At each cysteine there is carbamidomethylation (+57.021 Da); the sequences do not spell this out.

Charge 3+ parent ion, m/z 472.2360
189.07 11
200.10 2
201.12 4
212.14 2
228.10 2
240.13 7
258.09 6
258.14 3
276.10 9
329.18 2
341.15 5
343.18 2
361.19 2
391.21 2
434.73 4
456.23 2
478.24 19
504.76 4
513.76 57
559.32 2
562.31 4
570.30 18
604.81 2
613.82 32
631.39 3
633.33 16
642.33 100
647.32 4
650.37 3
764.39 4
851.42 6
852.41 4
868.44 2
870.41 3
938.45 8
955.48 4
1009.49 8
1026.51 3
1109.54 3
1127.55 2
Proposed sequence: MGSIASSMATFRR
Match confidence: 99%
Mods: none
Chemical formula: C58H99N19O18S2
Share of listed intensity explained: 90%
Bond coverage: 8 of 12
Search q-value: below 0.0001
Protein: Mitochondrial import receptor subunit-like protein (CTHT_0062880, G0SE88)
Protein's organism: Chaetomium thermophilum
Precursor neutral mass: 1413.686 Da
Residues the ladder does not order: A9-R13
Fragment annotation:
- b2, 189.07
- SI internal, 201.12
- GSI-H2O internal, 240.13
- b3-H2O, 258.09
- GSI internal, 258.14
- b3, 276.10
- GSIA internal, 329.18
- y6^2, 391.21
- y7^2, 434.73
- y8^2, 478.24
- y9-H2O^2, 504.76
- y9^2, 513.76
- y4-NH3, 562.31
- y10^2, 570.30
- y11-H2O^2, 604.81
- y11^2, 613.82
- y12-H2O^2, 633.33
- y12^2, 642.33
- y5, 650.37
- y6-NH3, 764.39
- y7-NH3, 851.42
- y7, 868.44
- y8-NH3, 938.45
- y8, 955.48
- y9-NH3, 1009.49
- y9, 1026.51

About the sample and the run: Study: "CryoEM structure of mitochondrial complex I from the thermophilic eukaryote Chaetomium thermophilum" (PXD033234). The sample was taken from Thermochaetoides thermophila. Peptides were produced with trypsin as the protease. Recorded with HCD fragmentation (instrument: Orbitrap Fusion Lumos).